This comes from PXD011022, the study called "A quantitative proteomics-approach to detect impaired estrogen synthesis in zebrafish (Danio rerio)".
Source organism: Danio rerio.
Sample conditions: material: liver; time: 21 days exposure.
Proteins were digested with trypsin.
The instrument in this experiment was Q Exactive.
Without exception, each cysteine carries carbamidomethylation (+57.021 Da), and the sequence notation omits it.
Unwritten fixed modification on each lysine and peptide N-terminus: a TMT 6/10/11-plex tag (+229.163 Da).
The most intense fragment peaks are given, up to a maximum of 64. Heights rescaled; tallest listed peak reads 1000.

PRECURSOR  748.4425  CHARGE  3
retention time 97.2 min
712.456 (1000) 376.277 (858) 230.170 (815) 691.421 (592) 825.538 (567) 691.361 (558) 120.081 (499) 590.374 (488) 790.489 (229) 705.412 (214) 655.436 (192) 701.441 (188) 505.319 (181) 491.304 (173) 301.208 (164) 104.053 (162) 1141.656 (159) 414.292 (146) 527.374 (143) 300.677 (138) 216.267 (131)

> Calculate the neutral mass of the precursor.
The expression (m/z − 1.00728) × 3 evaluates to 2242.306 Da.

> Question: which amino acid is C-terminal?
K (lysine).

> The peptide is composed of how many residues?
19 residues in total.

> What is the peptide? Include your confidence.
AILGAGLMGAGIAQVTVDK, probability 0.99

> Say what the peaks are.
104.053,M immonium
230.170,cleaved tag
301.208,b1+
376.277,y1+
414.292,b2+
491.304,y2+
527.374,b3+
590.374,y3+
655.436,b5+
691.421,y4+
712.456,b6+
790.489,y5+
825.538,b7+
1141.656,b11+